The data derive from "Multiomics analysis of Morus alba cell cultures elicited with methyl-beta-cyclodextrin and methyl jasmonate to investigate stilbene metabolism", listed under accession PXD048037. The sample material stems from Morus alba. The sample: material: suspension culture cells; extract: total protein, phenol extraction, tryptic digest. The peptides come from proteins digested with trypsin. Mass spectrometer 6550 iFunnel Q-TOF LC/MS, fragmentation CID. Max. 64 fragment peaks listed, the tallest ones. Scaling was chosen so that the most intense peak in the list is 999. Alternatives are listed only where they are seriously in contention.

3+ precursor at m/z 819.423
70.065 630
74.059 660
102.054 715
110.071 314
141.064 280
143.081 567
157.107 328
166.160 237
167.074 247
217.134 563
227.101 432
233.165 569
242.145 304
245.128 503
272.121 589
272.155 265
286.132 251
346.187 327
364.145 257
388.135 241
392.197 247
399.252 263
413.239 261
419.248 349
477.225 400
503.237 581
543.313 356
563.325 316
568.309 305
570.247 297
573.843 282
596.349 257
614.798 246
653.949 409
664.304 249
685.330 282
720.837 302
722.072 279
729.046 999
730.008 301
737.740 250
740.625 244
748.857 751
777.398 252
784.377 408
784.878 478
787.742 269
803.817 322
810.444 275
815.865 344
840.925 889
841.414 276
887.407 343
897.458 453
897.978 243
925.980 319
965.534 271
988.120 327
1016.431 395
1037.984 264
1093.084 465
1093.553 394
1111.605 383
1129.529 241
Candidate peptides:
- AAEPFFLLAGPNVIESEDHIMR 0.90
Elemental formula: C111H170N28O33S | Explained intensity: 33% | Cleavages seen: 11 of 21 | Residues whose order the peaks leave open: P4-F6, G10-N12, S16-H19, I20-R22
Fragment ions: 840.93 (y15²⁺), 748.86 (y13²⁺), 102.05 (imm(E)), 70.07 (imm(P)), 272.12 (b3), 143.08 (b2), 784.88 (y14²⁺ 13C), 897.46 (y16²⁺), 784.38 (y14²⁺), 1016.43 (y8), 419.25 (y3), 887.41 (y7), 157.11 (y1-H2O), 110.07 (imm(H)), 392.20 (int(PFF)), 614.80 (y10²⁺), 1129.53 (y9)